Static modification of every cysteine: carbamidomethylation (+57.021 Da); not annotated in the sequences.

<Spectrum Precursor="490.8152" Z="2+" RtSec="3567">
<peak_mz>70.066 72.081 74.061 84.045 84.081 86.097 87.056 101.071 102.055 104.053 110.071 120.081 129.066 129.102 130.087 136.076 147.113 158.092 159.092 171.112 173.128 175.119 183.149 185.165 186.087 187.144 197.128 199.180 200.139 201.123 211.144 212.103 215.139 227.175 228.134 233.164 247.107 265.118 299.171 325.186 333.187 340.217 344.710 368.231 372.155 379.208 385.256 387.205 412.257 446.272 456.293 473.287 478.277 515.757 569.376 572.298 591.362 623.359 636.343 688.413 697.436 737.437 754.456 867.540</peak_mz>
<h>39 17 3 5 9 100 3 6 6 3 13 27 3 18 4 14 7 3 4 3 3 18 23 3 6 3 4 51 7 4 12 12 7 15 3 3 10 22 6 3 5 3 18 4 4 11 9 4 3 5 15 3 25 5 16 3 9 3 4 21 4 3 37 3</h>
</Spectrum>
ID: LLGQLAPLR [0.99]
Mods: none; Chemical formula: C45H81N13O11; Theoretical neutral mass: 979.6179 Da; Precursor error: -2.0 ppm; Bond coverage: 7 of 8; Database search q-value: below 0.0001; Species: Nasonia vitripennis; Precursor neutral mass: 979.616 Da; Order taken from the database: P7-L8
Fragment ions: y1+ at 175.119; y3+ at 385.256; y4+ at 456.293; y5+ at 569.376; y6+ at 697.436; y7+ at 754.456; y8+ at 867.540; b2+ at 227.175; b4+ at 412.257; y1-NH3+ at 158.092; y3-NH3+ at 368.231; a2+ at 199.180; int LG at 171.112; int PL-CO at 183.149; int GQ at 186.087; int PL at 211.144; int LGQ at 299.171; imm P at 70.066; imm Q-NH3 at 84.045; imm L/I at 86.097; imm Q at 101.071
Probably co-isolated: EYPIVGFR, charge 2, m/z 490.76; its peaks: y3+ at 379.208; y4+ at 478.277; y5+ at 591.362; y6+ at 688.413

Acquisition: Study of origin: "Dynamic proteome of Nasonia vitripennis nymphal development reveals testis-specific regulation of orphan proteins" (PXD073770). Organism: Nasonia vitripennis. Cleavage enzyme: trypsin. Instrument for these spectra: Q Exactive HF.